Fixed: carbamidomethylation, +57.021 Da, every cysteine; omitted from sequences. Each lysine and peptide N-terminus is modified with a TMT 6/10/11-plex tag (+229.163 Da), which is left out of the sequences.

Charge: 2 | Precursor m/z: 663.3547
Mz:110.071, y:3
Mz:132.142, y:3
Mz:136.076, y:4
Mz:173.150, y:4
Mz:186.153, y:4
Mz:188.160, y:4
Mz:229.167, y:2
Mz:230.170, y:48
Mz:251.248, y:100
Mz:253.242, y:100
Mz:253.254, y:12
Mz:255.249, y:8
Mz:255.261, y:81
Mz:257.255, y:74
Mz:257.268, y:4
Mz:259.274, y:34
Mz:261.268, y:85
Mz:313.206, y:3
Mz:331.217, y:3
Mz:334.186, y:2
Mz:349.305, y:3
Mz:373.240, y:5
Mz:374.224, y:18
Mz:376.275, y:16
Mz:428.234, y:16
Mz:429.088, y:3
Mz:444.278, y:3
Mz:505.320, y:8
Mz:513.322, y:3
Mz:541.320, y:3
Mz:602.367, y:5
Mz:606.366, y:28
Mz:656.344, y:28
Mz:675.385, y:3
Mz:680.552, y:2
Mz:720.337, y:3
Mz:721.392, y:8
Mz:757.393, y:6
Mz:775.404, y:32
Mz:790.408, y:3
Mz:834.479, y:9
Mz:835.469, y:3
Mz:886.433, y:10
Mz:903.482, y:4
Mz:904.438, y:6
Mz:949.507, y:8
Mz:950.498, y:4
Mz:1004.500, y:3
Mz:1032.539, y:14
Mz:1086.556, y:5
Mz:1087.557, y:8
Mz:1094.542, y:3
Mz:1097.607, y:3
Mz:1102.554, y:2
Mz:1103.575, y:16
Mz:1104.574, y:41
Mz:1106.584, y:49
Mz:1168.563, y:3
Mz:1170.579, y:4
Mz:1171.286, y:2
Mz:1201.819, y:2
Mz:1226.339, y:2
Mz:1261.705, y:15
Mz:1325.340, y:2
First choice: M(+15.99)DLDTEK
Match confidence: 0.90
Calculated mass: 1324.6950 Da | Precursor mass error: -0.1 ppm | Share of listed intensity explained: 19% | Backbone bonds with an ion: 6 of 6 | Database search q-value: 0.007 | Source protein: Rootletin (MGAL_10B030738, A0A8B6DTX0) | Position in protein: 834-840 | Organism: Mytilus galloprovincialis
Annotated peaks: y1 at 376.275, y2 at 505.320, y3 at 606.366, y4 at 721.392, y5 at 834.479, y6 at 949.507, b4 at 720.337, b2-64 at 428.234, b3-64 at 541.320, b4-64 at 656.344, b5-64 at 757.393, b6-64 at 886.433, cleaved tag at 230.170

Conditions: The sample material stems from Mytilus galloprovincialis. Experimental condition: run type: fraction series; material: gills; mixed conditions: control, solvent control (acetone) and TDCPP 10 µg/L at 7 and 28 days; extract: high pH reversed-phase peptide fraction; fraction: fraction 3. Proteins were digested with trypsin. The mass spectrometer was LTQ Orbitrap Elite.